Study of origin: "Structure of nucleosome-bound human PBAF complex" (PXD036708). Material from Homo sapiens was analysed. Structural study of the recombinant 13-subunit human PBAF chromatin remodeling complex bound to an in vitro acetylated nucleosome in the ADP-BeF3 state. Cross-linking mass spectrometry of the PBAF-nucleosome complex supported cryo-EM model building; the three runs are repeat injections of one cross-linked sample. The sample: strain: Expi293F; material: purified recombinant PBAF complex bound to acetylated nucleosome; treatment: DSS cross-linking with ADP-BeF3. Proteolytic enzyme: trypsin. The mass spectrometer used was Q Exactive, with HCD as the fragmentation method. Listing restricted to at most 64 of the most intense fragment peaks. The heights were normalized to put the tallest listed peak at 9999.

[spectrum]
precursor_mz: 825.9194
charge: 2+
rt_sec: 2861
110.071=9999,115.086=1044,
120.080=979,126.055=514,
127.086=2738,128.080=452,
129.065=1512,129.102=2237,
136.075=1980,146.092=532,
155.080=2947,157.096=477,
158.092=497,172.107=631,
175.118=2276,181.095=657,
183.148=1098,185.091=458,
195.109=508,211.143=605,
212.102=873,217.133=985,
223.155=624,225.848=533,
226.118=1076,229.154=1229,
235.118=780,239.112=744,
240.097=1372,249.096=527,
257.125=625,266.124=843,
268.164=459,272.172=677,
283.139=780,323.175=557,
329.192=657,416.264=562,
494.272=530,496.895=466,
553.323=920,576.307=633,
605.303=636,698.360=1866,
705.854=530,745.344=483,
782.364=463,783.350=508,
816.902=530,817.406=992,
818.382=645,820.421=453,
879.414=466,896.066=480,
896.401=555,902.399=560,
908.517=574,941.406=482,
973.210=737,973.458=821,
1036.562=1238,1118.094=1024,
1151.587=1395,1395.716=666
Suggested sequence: GPTPFN[Deamidated]QNQLHQLR
Posterior probability: 98%
Mods: deamidation on N6; Elemental formula: C72H111N23O22; Precursor error: -1.9 ppm; Explained intensity: 46%; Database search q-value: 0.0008; Precursor neutral mass: 1649.824 Da; Order taken from the database: G1-P2, P4-F5, N8-L10, Q12-L13
What each peak is:
110.07,H immonium
155.08,b(2)
127.09,a(2)
175.12,y(1)
698.36,y(11)^2+
1151.59,y(9)
1036.56,y(8)
817.41,precursor-NH3^2+
120.08,F immonium
553.32,y(4)
266.12,int HQ
1395.72,y(11)
576.31,y(9)^2+
908.52,y(7)
416.26,y(3)
816.90,precursor-H2O^2+
158.09,y(1)-NH3